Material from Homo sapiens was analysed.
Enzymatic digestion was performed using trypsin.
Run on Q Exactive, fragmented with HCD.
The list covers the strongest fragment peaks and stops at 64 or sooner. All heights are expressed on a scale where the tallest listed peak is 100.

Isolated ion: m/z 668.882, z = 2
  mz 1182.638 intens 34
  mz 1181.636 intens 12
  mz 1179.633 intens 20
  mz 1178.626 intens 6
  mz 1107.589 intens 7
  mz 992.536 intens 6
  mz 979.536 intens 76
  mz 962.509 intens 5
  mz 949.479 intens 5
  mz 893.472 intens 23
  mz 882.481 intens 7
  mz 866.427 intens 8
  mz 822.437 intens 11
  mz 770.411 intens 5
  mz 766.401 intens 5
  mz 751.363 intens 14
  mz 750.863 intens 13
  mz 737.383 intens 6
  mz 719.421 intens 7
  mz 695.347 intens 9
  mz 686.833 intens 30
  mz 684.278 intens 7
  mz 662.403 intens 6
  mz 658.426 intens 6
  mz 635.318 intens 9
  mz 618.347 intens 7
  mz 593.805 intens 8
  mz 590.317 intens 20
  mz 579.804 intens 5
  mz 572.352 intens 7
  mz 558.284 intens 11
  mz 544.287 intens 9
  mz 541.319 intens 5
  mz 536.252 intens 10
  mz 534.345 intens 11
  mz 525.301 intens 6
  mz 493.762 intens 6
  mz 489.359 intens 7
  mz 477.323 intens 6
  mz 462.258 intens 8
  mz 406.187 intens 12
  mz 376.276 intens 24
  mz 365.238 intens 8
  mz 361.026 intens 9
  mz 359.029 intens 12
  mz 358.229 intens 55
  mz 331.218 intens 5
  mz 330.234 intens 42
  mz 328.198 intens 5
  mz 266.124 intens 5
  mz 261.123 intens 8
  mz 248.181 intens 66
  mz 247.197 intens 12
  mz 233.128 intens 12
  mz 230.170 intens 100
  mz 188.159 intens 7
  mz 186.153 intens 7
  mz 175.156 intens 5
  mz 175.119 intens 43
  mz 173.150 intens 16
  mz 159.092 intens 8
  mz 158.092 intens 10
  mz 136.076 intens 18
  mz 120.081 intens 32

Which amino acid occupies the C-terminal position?
R = arginine.

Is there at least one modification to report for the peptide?
Yes: a TMT 6/10/11-plex tag on the N-terminus.

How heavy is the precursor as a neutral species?
Result 1335.749 Da; calc: (m/z − 1.00728) × 2.

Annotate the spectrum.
{"175.119": "y1", "572.352": "y6", "719.421": "y7", "882.481": "y8", "979.536": "y9", "358.229": "b1", "618.347": "b3", "822.437": "b5", "893.472": "b6", "992.536": "b7", "158.092": "y1-NH3", "328.198": "y3-NH3", "962.509": "y9-NH3", "330.234": "a1", "536.252": "int PYFGA", "635.318": "int PYFGAV", "120.081": "Imm-F", "136.076": "Imm-Y", "230.170": "whole tag"}

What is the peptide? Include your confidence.
[+229.1629]-QPYFGAVIGR
Conf.: confident
Could also be: n/a

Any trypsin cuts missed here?
No site was missed.